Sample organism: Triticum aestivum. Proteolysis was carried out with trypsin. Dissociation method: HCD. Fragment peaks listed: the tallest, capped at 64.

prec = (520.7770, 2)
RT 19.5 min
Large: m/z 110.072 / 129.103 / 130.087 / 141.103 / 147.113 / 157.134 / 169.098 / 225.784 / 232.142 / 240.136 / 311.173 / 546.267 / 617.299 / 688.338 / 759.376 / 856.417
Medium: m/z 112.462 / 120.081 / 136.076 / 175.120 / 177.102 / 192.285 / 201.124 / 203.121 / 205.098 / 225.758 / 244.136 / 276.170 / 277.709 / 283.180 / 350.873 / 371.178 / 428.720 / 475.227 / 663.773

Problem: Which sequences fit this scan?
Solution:
- LAPAAAAAGDGR	confident

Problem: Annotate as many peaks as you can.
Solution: 688.338 is y8, 759.376 is y9, 617.299 is y7, 240.136 is internal-APA, 546.267 is y6, 232.142 is y2, 856.417 is y10, 311.173 is internal-APAA, 157.134 is a2, 475.227 is y5, 175.120 is y1, 428.720 is y10^2

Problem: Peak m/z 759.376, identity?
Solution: Identity of m/z 759.376: y9 - the last 9 residues (AAAAAGDGR), charge 1+.